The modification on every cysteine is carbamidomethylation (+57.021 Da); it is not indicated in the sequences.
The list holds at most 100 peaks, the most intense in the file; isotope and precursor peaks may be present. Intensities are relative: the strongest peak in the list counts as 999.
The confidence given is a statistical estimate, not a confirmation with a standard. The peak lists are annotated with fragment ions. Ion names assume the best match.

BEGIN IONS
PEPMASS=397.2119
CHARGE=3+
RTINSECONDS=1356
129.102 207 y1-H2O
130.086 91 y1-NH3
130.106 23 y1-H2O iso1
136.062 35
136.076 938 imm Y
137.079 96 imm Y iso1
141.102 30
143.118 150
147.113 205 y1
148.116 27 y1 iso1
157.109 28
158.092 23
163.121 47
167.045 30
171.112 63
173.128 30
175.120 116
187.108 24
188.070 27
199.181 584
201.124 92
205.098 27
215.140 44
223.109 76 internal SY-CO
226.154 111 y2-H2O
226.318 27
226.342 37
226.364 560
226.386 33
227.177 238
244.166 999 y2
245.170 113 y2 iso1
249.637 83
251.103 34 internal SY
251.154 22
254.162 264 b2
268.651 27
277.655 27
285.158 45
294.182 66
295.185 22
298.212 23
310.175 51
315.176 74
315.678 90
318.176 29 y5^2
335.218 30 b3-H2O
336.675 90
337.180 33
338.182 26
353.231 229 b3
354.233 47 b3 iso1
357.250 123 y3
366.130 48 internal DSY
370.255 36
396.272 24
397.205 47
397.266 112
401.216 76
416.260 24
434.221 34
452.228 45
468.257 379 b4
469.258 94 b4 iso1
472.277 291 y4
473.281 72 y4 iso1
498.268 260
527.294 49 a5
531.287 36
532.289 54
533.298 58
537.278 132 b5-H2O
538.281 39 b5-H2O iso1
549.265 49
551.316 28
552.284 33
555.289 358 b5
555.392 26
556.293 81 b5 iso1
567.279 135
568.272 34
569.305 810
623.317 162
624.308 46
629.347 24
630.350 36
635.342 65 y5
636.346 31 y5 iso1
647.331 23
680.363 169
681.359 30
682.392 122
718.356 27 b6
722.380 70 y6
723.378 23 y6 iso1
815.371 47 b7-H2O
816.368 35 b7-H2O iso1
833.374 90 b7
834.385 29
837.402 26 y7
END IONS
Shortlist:
1. RPVDSYDIPK [very high, 99%]
Molecular formula: C53H84N14O17
Calculated mass: 1188.6139 Da
Cleavages seen: 8 of 9
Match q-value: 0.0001
From protein: LIM domain only protein 7 (LMO7, Q8WWI1)
Species: Homo sapiens
Residues whose order the peaks leave open: R1-P2

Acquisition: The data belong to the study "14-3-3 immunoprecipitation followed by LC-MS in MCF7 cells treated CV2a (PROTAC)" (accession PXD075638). Organism: Homo sapiens. Conditions of this sample: strain: MCF7; material: cells; extract: pan-14-3-3 immunoprecipitation. Digestion of the proteins employed trypsin. Mass spectrometer: Orbitrap Exploris 480. Fragmentation method: HCD.